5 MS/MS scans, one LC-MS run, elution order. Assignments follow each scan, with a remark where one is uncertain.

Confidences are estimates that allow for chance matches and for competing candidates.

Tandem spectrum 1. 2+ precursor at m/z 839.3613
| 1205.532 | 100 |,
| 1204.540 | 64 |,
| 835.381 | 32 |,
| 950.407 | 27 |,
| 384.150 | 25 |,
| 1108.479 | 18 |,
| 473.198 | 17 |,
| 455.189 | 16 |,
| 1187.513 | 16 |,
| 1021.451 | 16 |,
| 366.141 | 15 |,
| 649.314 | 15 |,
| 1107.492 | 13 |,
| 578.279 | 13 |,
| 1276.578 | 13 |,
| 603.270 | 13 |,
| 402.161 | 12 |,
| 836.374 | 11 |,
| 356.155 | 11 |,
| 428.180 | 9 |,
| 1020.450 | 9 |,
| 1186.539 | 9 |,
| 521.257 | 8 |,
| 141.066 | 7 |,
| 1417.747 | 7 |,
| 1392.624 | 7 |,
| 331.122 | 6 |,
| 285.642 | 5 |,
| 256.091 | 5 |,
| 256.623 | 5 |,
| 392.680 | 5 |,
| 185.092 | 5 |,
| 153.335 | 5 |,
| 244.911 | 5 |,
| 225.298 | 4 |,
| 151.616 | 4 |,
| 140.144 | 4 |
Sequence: AGGTDAPSAN(deam)GEAGGESTK
Certainty: very high, 98%
Modified residues: deamidation on N10; Source protein: DnaJ homolog subfamily B member 12 (DNAJB12, Q9NXW2); Residues: 74-92; Residues the ladder does not order: A1-D5, G11-E12, G15-K19
Peak labels: {"185.092": "internal-PS", "384.150": "b5-H2O", "402.161": "b5", "428.180": "internal-PSAN(deam)G", "455.189": "b6-H2O", "473.198": "b6", "521.257": "y5", "578.279": "y6", "603.270": "y13^2+", "649.314": "y7", "835.381": "y9", "950.407": "y10", "1021.451": "y11", "1108.479": "y12", "1187.513": "y13-H2O", "1205.532": "y13", "1276.578": "y14"}

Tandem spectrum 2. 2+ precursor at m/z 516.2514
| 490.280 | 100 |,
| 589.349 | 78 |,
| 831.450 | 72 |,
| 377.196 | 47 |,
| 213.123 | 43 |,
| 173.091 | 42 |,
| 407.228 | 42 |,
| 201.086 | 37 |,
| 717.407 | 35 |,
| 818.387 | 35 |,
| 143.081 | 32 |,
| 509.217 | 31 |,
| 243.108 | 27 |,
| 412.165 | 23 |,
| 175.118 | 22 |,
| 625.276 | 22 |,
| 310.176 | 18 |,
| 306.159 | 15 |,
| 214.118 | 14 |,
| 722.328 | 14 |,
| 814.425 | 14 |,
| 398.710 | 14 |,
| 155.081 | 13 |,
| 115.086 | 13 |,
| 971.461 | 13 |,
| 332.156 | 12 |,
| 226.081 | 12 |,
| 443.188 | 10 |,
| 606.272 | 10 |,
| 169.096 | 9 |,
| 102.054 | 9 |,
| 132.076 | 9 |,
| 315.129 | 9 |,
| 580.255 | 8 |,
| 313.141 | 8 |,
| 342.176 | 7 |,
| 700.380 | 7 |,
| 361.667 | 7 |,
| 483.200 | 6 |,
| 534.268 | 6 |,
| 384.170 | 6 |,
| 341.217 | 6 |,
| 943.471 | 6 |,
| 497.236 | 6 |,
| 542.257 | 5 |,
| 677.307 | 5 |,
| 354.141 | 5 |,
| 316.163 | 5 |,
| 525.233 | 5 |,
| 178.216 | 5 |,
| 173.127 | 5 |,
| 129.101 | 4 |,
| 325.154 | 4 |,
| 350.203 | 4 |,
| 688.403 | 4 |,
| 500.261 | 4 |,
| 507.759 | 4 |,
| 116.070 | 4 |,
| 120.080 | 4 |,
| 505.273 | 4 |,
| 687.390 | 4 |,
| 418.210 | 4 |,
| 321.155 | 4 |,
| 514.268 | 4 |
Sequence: AAAPGPC(cam)PPPP
Certainty: very high, 99%
Modified residues: carbamidomethylation on C7; Source protein: Transmembrane glycoprotein NMB (GPNMB, Q14956); Residues: 317-327; Residues the ladder does not order: P4-C7
Peak labels: {"115.086": "a2", "116.070": "y1", "143.081": "b2", "213.123": "y2", "214.118": "b3", "310.176": "y3", "407.228": "y4", "412.165": "internal-PGPC(cam)", "509.217": "internal-PGPC(cam)P", "606.272": "internal-PGPC(cam)PP", "625.276": "b7", "722.328": "b8", "818.387": "y8"}

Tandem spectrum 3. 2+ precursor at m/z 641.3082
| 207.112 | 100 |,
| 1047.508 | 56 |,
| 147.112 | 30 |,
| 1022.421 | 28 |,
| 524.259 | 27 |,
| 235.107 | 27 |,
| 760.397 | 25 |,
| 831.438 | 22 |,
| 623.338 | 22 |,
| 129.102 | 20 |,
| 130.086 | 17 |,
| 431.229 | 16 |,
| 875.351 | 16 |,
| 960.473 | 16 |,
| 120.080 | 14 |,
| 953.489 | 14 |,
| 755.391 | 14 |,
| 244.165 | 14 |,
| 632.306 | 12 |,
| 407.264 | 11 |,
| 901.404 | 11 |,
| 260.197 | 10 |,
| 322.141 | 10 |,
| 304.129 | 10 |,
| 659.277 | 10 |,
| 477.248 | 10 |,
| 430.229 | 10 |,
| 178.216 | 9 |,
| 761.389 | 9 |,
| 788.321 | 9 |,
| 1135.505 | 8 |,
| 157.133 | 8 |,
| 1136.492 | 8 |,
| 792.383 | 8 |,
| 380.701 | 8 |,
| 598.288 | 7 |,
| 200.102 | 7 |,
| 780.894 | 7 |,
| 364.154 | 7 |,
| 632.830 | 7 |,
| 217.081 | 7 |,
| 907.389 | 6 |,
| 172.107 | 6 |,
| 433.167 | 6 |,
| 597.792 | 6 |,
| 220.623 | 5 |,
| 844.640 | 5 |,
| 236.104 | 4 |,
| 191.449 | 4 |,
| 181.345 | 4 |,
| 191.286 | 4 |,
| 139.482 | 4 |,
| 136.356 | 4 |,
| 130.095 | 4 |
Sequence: SFSEAHSEFLK
Certainty: very high, 99%
Modified residues: none; Source protein: Protein disulfide-isomerase A3 (PDIA3, P30101); Residues: 163-173; Residues the ladder does not order: S7-E8
Peak labels: {"120.080": "Imm-F", "129.102": "y1-H2O", "130.086": "y1-NH3", "147.112": "y1", "207.112": "a2", "217.081": "internal-SE", "235.107": "b2", "260.197": "y2", "304.129": "b3-H2O", "322.141": "b3", "380.701": "y6^2+", "407.264": "y3", "433.167": "b4-H2O", "524.259": "y9^2+", "597.792": "y10^2+", "598.288": "y10^2+ iso1", "623.338": "y5", "632.306": "parent-H2O^2+", "659.277": "b6", "760.397": "y6", "831.438": "y7", "875.351": "b8", "960.473": "y8", "1022.421": "b9", "1047.508": "y9", "1135.505": "b10"}

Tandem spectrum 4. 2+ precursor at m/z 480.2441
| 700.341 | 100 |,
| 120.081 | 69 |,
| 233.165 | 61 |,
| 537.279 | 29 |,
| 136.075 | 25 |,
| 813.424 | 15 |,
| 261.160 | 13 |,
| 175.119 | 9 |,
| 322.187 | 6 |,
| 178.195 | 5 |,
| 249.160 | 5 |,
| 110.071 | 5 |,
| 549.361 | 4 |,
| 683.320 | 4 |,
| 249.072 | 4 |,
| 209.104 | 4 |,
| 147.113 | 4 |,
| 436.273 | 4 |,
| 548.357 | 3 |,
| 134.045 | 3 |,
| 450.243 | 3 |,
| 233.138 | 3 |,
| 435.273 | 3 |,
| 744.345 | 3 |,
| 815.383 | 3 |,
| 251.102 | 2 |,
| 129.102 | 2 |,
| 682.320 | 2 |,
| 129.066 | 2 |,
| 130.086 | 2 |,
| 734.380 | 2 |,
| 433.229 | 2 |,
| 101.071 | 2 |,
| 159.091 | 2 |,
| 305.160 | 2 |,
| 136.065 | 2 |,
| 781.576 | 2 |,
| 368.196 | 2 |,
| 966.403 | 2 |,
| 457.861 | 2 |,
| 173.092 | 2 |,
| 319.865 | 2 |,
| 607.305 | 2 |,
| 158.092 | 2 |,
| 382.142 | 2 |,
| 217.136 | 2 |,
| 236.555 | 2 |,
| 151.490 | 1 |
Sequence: HALIIYDD
Certainty: moderate, 80%
Peak labels: {"110.071": "Imm-H", "134.045": "y1", "136.075": "Imm-Y", "209.104": "b2", "249.072": "y2", "322.187": "b3", "435.273": "b4", "548.357": "b5"}

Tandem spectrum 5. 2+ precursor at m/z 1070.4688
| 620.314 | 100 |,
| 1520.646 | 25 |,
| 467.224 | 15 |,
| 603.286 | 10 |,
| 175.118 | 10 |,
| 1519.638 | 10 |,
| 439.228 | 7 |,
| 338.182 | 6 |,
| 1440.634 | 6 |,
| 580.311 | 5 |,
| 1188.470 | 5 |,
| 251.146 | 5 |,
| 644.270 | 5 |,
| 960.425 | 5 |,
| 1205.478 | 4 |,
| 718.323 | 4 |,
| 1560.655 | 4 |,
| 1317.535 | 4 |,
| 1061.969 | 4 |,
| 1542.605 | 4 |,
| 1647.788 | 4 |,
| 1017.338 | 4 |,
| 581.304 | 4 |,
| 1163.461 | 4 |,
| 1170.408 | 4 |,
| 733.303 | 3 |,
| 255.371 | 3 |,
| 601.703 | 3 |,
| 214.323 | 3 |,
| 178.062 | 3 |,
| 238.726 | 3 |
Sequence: SELHIENLNMEADPGQYR plus an aluminium ion in place of three protons (+23.958 Da), site not determined
Certainty: low, 40%
Peak labels: {"175.118": "y1", "338.182": "y2", "439.228": "a4", "467.224": "b4", "580.311": "b5", "603.286": "y5-NH3", "620.314": "y5", "718.323": "y6-NH3", "733.303": "b6", "960.425": "b8", "1061.969": "parent-NH3^2+", "1163.461": "y10-NH3", "1188.470": "b10-NH3", "1317.535": "b11-NH3", "1520.646": "b13", "1542.605": "y13-H2O", "1560.655": "y13"}

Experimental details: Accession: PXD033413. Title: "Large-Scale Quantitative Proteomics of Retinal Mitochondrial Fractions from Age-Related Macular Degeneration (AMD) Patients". The sample analysed here came from Homo sapiens. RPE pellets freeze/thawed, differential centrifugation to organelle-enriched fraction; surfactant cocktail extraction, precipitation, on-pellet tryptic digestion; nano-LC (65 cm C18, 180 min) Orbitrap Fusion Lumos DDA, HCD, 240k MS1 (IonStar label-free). Conditions of this sample: material: retinal pigment epithelium, organelle-enriched fraction; clinical group: early AMD (Minnesota Grading System stage 2). Digestion: trypsin. The measurements were made on Orbitrap Fusion Lumos.